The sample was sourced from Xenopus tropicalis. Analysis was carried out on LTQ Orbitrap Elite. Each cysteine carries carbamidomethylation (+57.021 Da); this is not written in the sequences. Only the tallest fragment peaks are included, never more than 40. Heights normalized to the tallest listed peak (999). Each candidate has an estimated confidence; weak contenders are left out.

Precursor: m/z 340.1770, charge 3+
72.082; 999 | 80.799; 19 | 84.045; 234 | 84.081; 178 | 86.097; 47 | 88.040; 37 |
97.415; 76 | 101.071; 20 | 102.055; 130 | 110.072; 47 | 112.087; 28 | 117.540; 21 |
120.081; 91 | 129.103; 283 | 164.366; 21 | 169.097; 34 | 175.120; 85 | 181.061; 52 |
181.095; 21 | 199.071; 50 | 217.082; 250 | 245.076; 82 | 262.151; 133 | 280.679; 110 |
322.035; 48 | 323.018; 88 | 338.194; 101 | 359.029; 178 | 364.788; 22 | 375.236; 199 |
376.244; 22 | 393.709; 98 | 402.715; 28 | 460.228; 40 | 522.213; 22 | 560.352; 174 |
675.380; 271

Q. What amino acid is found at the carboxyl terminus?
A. R = arginine.

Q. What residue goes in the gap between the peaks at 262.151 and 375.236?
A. Spacing 113.085 -> leucine or isoleucine (L/I), residue mass 113.084.

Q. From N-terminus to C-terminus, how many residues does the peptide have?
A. Its length is 9 residues.

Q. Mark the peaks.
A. 175.120 [y1 +R]; 262.151 [y2 +S]; 375.236 [y3 +I]; 560.352 [y5 +GK]; 280.679 [y5 2+]; 675.380 [y6 +N[Deamidated]]; 338.194 [y6 2+]; 402.715 [y7 2+ +E]; 460.228 [y8 2+ +D]; 393.709 [y7-H2O 2+]; 217.082 [DE-CO internal]; 245.076 [DE internal]; 72.082 [imm(V)]; 84.045 [imm(E-H2O)]; 84.081 [imm(K-NH3)]; 86.097 [imm(L/I)]; 88.040 [imm(D)]; 102.055 [imm(E)]; 112.087 [imm(R-NH3)]; 376.244 [y3 isotope]

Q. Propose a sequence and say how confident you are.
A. {"VDEN[Deamidated]GKISR": "secure, 99%"}

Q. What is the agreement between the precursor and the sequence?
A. Expected m/z 340.1770; deviation +0.1 ppm.